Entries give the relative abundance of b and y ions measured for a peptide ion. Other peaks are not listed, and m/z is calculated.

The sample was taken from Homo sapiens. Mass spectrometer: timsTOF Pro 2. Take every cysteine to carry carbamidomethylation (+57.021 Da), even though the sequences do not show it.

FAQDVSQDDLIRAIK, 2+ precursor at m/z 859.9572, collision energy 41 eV
331.234	83	y3
347.171	43	b3
462.198	63	b4
487.335	70	y4
561.267	58	b5
600.419	84	y5
648.299	100	b6
713.503	62	y6
828.530	66	y7
891.384	87	b8
943.557	74	y8
1006.411	50	b9
1071.616	36	y9
1119.495	38	b10
1158.648	7	y10
1232.579	66	b11
1257.716	31	y11
1372.743	46	y12
1388.680	70	b12
1459.718	38	b13
1500.802	22	y13

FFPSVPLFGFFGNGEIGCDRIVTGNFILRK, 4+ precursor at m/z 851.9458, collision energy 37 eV
578.297	49	b5
788.434	45	b7
881.493	65	y15++
974.525	72	y17++
992.524	38	b9
1031.547	59	y18++
1060.057	100	y19++
1133.592	55	y20++
1179.572	80	b21++
1309.171	68	y23++

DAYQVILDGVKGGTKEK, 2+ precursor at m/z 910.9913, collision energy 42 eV
577.262	68	b5
619.341	40	y6
690.346	50	b6
803.430	67	b7
846.504	100	y8
903.526	47	y9
918.457	33	b8
1018.553	12	y10
1074.547	37	b10
1244.721	24	y12

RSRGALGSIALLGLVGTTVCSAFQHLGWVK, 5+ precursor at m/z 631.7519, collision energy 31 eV
246.181	100	y2
485.283	82	b10++
541.825	76	b11++
598.367	65	b12++
602.366	71	y5
626.878	93	b13++
666.830	75	y11++
683.420	71	b14++
732.954	53	b15++
739.425	52	y6
761.465	52	b16++
785.438	50	b8
845.922	32	y15++
867.484	31	y7
895.456	58	y16++
1014.552	52	y8
1172.621	20	y10
1332.652	75	y11
1333.732	36	b26++
1521.922	6	b16

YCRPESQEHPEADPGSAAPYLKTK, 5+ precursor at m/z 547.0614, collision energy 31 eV
353.652	49	b5++
375.231	37	y6++
376.255	33	y3
489.340	36	y4
594.249	50	b9++
652.403	51	y5
749.456	100	y6
800.328	72	b13++
820.493	32	y7
877.365	36	b15++
891.530	44	y8
1050.431	34	b8
1187.490	34	b9

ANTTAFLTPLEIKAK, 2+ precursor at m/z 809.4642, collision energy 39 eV
287.135	32	b3
346.245	17	y3
388.183	59	b4
459.220	34	b5
459.329	11	y4
588.372	27	y5
606.288	30	b6
719.372	37	b7
798.508	39	y7
820.420	15	b8
899.556	100	y8
1012.640	35	y9
1030.557	17	b10
1159.599	8	b11
1159.708	44	y10
1230.746	40	y11
1272.683	23	b12
1331.793	32	y12
1432.841	21	y13

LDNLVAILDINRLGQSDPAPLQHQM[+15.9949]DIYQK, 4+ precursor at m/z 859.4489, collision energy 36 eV
229.118	53	b2
275.171	45	y2
343.161	37	b3
438.235	76	y3
456.245	61	b4
539.753	42	y8++
551.319	58	y4
555.314	23	b5
603.782	56	y9++
626.351	86	b6
675.891	37	b12++
708.851	100	y11++
732.433	70	b13++
739.435	38	b7
760.943	30	b14++
792.896	67	y13++
813.381	73	y6
824.973	61	b15++
850.409	32	y14++
852.519	38	b8
926.002	30	b17++
941.440	23	y7
967.546	19	b9
1043.007	9	y18++
1078.499	26	y8
1194.673	28	b11
1206.557	23	y9
1319.641	11	y10
1405.219	28	y24++
1416.694	33	y11

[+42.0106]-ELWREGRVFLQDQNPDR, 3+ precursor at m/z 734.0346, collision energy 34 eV
436.696	100	y7++
493.239	49	y8++
608.317	51	b9++
664.859	56	b10++
728.888	94	b11++
744.327	63	y6
787.390	26	y13++
872.386	46	y7
955.979	23	b15++
985.470	5	y8
1215.627	29	b9
1328.711	28	b10
1456.770	19	b11

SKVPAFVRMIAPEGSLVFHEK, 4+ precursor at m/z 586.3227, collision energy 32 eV
216.134	35	b2
242.150	46	b5++
276.155	55	y2
315.203	66	b3
386.721	34	y6++
413.214	61	y3
508.789	60	b9++
560.283	67	y4
571.796	100	y10++
600.850	44	b11++
607.314	40	y11++
659.351	72	y5
742.408	19	b14++
772.435	90	y6
785.924	43	b15++
807.427	10	y14++
856.961	29	y15++
859.467	47	y7
916.489	38	y8
966.014	47	y17++
1014.540	44	y18++
1045.531	41	y9
1142.584	26	y10
1200.692	24	b11
1213.621	28	y11

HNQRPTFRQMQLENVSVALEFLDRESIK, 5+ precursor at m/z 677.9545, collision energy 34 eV
347.229	58	y3
476.271	47	y4
504.280	48	y8++
536.269	36	b4
625.343	57	y10++
632.373	82	y5
648.823	74	b10++
660.862	60	y11++
710.396	95	y12++
747.400	25	y6
753.912	100	y13++
769.394	50	b12++
803.446	56	y14++
833.915	61	b13++
860.467	48	y15++
860.484	51	y7
890.937	90	b14++
924.989	38	y16++
940.471	64	b15++
981.531	57	y17++
983.987	47	b16++
1007.552	52	y8
1033.521	25	b17++
1069.040	5	b18++
1125.582	62	b19++
1136.595	28	y9
1249.679	44	y10
1263.637	56	b21++
1320.716	31	y11

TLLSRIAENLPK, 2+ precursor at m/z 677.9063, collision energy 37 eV
244.166	84	y2
328.223	26	b3
357.250	68	y3
471.293	70	y4
571.356	86	b5
600.335	87	y5
755.477	57	b7
784.456	52	y7
884.520	94	b8
998.563	34	b9
1027.589	66	y9
1111.647	100	b10
1140.674	53	y10
1253.758	28	y11